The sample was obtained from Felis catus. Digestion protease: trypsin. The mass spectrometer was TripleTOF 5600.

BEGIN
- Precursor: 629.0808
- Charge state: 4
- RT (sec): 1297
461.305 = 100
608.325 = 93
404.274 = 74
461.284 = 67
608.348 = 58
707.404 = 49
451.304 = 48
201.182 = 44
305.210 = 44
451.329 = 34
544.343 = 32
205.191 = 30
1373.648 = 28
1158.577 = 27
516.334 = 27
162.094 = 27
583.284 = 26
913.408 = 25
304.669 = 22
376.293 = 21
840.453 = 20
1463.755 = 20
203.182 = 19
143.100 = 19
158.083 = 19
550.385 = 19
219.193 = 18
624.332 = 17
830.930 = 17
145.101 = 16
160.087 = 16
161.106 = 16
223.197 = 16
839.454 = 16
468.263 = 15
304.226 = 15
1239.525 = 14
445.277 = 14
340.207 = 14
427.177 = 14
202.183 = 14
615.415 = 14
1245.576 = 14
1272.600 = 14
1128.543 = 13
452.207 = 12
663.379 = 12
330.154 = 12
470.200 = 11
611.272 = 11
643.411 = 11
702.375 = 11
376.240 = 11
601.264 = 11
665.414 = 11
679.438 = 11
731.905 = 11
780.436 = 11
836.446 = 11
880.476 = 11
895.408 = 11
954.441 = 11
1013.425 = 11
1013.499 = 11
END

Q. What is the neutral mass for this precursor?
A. Applying (m/z − 1.00728) × 4 yields 2512.294 Da.

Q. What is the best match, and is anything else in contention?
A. (+304.21)-VGM(+15.99)VETNSQDRPVDDVK(+304.21), 0.99

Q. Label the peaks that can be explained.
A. 376.293 [a1]; 404.274 [b1]; 461.305 [b2]; 544.343 [b3-CH4SO]; 550.385 [y2]; 608.348 [b3]; 643.411 [b4-CH4SO]; 665.414 [y3]; 707.404 [b4]; 731.905 [y10²⁺]; 780.436 [y4]; 830.930 [y12-NH3²⁺]; 836.446 [b5]; 839.454 [y12²⁺]

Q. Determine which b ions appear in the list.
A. b1, b2, b3, b4 and b5.

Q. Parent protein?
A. Peptidyl-prolyl cis-trans isomerase (PPIL1, A0ABI7Z254), residues 142 to 158.